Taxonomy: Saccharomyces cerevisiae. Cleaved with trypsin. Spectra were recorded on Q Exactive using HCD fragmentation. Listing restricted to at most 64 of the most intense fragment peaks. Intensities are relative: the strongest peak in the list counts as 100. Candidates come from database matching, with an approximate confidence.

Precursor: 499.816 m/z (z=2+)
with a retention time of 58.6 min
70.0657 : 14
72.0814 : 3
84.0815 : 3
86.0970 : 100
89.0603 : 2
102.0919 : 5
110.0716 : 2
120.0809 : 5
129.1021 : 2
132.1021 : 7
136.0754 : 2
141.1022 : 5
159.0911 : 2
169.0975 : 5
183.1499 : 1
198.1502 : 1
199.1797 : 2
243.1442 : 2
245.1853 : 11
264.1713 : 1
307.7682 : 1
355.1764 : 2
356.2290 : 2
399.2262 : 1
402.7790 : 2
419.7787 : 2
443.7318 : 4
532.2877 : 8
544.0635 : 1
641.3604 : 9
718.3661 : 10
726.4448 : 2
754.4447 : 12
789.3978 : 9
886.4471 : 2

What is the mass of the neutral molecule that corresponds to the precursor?
The m/z less the proton mass (1.00728), all multiplied by 2, is 997.617 Da.

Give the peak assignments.
* 132.1021 = y1
* 245.1853 = y2
* 243.1442 = b2
* 356.2290 = b3
* 641.3604 = b6
* 754.4447 = b7
* 726.4448 = a7
* 399.2262 = internal LDGL
* 84.0815 = immonium K-NH3
* 86.0970 = immonium L/I

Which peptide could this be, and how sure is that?
NKLDGLIIL (0.98)

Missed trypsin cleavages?
1, after K2.

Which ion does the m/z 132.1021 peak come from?
m/z 132.1021 is due to y1, that is, the last residue (L), charge 1+.